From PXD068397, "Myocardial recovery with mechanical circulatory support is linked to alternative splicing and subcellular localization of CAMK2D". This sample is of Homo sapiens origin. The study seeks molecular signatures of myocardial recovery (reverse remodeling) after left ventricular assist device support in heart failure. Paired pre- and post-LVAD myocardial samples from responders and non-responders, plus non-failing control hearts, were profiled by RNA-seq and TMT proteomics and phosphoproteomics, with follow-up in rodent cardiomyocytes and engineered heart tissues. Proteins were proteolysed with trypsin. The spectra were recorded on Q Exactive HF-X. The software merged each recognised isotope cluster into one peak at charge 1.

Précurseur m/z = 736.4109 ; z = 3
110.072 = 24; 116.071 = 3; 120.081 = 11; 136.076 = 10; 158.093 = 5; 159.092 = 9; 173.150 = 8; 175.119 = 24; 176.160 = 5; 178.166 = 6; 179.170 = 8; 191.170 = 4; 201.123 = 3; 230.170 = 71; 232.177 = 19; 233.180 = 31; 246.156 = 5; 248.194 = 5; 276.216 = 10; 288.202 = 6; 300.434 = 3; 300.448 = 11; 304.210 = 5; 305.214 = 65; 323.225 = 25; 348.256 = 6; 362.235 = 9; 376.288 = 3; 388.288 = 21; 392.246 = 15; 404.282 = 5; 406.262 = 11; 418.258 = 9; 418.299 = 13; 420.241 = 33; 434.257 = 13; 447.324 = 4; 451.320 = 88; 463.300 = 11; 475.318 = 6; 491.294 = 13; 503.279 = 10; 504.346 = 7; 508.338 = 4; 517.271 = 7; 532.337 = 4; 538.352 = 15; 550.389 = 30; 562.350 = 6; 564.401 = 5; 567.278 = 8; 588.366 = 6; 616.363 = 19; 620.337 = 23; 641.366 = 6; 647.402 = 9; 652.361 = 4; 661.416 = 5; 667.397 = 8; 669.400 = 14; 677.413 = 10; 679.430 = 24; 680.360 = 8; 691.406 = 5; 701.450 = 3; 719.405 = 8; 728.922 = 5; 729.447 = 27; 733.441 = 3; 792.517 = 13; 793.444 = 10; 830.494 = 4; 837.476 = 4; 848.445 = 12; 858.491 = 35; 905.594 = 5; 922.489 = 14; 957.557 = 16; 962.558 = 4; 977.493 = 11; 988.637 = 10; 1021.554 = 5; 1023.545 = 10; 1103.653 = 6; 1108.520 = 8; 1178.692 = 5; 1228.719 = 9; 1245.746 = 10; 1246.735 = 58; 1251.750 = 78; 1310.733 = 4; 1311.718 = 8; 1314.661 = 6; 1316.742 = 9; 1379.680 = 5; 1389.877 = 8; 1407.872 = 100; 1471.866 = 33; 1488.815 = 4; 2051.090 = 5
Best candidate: [TMTpro]-WEVEEMK[TMTpro]ESK[TMTpro] - 0.99
Modified residues: a TMTpro tag on the N-terminus, a TMTpro tag on K7 and a TMTpro tag on K10; Chemical formula: C80[13C]21H162N16[15N]6O29S; Bonds covered: 8 of 9; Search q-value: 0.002; Protein match: Calnexin (CANX, P27824); Position in protein: 104-113; Residues the ladder does not order: M6-K7
Ion assignments:
159.09  imm. W
305.21  whole tag
451.32  y1
463.30  a1
491.29  b1
538.35  y2
620.34  b2
667.40  y3
691.41  a3
719.41  b3
848.45  b4
977.49  b5
1488.82  y7